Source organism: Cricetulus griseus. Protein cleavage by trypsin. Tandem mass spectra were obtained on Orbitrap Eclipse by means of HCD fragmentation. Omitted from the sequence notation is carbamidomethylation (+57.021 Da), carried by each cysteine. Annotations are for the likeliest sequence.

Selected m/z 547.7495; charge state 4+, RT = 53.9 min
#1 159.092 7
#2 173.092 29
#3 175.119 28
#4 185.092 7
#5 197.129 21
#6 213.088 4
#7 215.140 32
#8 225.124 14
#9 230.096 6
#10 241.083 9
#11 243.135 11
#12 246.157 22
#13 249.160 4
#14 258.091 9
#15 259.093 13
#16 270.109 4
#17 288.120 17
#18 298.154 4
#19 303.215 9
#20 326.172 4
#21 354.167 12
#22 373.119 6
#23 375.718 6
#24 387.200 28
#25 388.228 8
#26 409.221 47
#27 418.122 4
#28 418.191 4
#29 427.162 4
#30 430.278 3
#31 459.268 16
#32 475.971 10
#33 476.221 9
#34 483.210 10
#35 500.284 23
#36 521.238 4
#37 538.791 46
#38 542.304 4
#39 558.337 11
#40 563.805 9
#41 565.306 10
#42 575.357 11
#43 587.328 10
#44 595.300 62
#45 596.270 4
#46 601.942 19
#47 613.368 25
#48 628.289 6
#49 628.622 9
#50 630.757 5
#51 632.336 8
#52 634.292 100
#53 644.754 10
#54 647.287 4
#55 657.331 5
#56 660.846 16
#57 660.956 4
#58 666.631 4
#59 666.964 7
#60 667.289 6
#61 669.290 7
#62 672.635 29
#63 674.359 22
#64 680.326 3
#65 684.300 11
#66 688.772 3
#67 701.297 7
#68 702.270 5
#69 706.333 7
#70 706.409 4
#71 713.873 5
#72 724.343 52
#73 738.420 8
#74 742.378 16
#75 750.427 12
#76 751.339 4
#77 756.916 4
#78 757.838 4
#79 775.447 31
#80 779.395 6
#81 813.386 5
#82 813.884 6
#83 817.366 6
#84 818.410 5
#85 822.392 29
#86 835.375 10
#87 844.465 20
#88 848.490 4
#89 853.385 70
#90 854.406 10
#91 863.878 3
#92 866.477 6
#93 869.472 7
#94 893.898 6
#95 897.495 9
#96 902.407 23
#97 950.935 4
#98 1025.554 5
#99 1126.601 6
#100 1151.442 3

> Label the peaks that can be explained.
173.092  b2
175.119  y1
270.109  b3-H2O
288.120  b3
326.172  int(LPD)
373.119  int(DPC)
375.718  y6^2+
387.200  y3
418.122  int(PCC)
475.971  y15^4+
476.221  y15^4+ 13C
500.284  y4
563.805  y9^2+
601.942  y14^3+
613.368  y5
632.336  y10^2+
634.292  y15^3+
660.846  y11^2+
672.635  y16^3+
742.378  y12^2+
750.427  y6
813.386  y13-H2O^2+
813.884  y13-NH3^2+
822.392  y13^2+
893.898  y14-NH3^2+
897.495  y7
902.407  y14^2+
950.935  y15^2+
1025.554  y8
1126.601  y9

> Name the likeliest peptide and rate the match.
1. TADPCCYGHTQFHLLPDR	near certain
Probable co-eluting peptide: ELEEWYAR (2+, m/z 548.26): b2 243.135, y2 246.157, y3 409.221, y4 595.300, y5 724.343, y6 853.385